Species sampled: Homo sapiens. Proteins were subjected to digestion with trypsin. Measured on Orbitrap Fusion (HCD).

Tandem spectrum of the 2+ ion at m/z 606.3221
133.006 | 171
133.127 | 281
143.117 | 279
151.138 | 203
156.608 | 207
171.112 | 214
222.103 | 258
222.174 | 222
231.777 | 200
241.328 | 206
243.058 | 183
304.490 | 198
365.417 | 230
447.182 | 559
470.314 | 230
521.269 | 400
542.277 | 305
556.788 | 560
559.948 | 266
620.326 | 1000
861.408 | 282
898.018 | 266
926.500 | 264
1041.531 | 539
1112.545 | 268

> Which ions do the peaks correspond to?
| m/z | ion |
|---|---|
| 151.138 | y1 +K[Label:2H(4)] |
| 222.174 | y2 +A |
| 620.326 | y6 |
| 926.500 | y9 +SSK[Label:2H(4)] |
| 1041.531 | y10 +D |
| 521.269 | y10 2+ |
| 556.788 | y11 2+ +A |
| 171.112 | b2 +VA |
| 861.408 | b9 |
| 133.127 | y1-H2O |
| 143.117 | a2 |

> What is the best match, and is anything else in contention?
VADSSK[Label:2H(4)]GPDEAK[Label:2H(4)] (99%)

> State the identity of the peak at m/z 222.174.
The ion at m/z 222.174 is y2, corresponding to the last 2 residues (AK), charge 1+.